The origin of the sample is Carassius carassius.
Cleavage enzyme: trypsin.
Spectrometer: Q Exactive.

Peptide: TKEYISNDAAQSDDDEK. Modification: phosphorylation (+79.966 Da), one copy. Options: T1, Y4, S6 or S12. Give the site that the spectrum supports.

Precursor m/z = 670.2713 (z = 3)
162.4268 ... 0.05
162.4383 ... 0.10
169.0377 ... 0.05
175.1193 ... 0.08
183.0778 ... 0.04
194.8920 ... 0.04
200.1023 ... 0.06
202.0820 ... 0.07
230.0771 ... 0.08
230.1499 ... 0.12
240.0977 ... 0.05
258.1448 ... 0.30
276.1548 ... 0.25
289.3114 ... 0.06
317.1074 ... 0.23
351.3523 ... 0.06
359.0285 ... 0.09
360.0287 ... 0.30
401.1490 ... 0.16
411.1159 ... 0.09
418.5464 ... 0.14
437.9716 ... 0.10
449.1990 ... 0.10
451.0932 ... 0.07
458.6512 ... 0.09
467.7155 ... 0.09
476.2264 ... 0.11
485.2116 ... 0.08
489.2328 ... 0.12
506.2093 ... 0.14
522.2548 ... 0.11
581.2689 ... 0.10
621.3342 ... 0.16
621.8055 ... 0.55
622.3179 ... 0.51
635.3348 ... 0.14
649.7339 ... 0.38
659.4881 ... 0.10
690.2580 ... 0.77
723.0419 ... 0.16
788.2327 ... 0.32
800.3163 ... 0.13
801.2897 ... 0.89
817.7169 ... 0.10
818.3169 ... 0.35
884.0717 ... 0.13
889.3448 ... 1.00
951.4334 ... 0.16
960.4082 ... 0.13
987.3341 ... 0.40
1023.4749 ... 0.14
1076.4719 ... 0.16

Modified at S12: TKEYISNDAAQS(+79.97)DDDEK. S12 accounts for y6 at 788.2327, b8 at 951.4334 and y8 at 987.3341, which S6 cannot do. Modification at S12 explains y6 at 788.2327, b8 at 951.4334 and y8 at 987.3341; modification at Y4 does not. On the basis of y6 at 788.2327, b8 at 951.4334 and y8 at 987.3341, the site that fits is S12, not T1.

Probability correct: 99%
Marked peaks: y8-H3PO4 (889.3448), y6-H3PO4 (690.2580), y8 (987.3341), y7-H3PO4 (818.3169), y6 (788.2327), y2-H2O (258.1448), y2 (276.1548), int(SND) (317.1074), b8 (951.4334), y4 (506.2093), b5 (635.3348), b2 (230.1499), b8^2 (476.2264), b4 (522.2548), b8-NH3^2 (467.7155), y7^2 (458.6512), int(ND) (230.0771), int(SN) (202.0820), int(AQ) (200.1023)